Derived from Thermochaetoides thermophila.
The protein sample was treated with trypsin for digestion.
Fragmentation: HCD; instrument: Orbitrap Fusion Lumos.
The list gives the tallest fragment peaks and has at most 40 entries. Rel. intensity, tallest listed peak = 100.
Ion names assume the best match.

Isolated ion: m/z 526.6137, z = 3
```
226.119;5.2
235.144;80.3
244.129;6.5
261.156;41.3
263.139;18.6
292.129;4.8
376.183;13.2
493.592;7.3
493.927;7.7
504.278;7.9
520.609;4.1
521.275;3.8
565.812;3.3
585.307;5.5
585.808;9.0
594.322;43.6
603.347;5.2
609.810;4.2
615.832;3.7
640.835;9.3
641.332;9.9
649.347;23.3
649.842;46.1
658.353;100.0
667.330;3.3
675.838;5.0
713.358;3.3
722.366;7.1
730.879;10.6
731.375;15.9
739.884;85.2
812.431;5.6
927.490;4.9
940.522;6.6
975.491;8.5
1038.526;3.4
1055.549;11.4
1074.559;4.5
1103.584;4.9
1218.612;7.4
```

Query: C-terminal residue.
Residue: lysine (K).

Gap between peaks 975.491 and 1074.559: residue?
The gap is 99.068, which matches valine (V), residue mass 99.068.

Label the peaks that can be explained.
y2 at 261.16, y3 at 376.18, y4 at 504.28, y5 at 603.35, y9++ at 565.81, y10++ at 594.32, y11++ at 658.35, y12++ at 739.88, y12+++ at 493.59, b2 at 263.14, b8 at 975.49, b9 at 1074.56, y2-NH3 at 244.13, y10-NH3++ at 585.81, y11-H2O++ at 649.35, y11-NH3++ at 649.84, y12-H2O++ at 730.88, y12-NH3++ at 731.38, a2 at 235.14, precursor-H2O+++ at 520.61, internal-YQ at 292.13, y12+++ iso1 at 493.93

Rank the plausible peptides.
VYQGERELVKDNK
Match confidence: 99%
Could also be: none